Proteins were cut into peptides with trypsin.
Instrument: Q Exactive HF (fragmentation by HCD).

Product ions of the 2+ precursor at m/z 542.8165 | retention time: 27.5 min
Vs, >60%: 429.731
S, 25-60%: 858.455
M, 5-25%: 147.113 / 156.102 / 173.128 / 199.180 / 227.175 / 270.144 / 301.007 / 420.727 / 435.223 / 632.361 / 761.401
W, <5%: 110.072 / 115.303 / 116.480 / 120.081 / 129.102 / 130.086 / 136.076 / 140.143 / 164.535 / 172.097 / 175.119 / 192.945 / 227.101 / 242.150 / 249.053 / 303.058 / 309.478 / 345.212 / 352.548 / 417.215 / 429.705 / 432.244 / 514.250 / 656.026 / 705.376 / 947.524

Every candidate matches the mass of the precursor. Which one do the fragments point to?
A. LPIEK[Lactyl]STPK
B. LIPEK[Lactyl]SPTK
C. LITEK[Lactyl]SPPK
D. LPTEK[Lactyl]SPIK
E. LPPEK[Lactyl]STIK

Choice B, LIPEK[Lactyl]SPTK. Series b and y, matched ions: 5 for A, 8 for B, 4 for C, 1 for D and 1 for E.

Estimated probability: 0.90
Peaks accounted for:
129.102: y1-H2O
130.086: y1-NH3
147.113: y1
199.180: a2
227.101: internal PE
227.175: b2
345.212: y3
420.727: y7-H2O²⁺
429.731: y7²⁺
432.244: y4
514.250: internal PEK[Lactyl]S
632.361: y5
761.401: y6
858.455: y7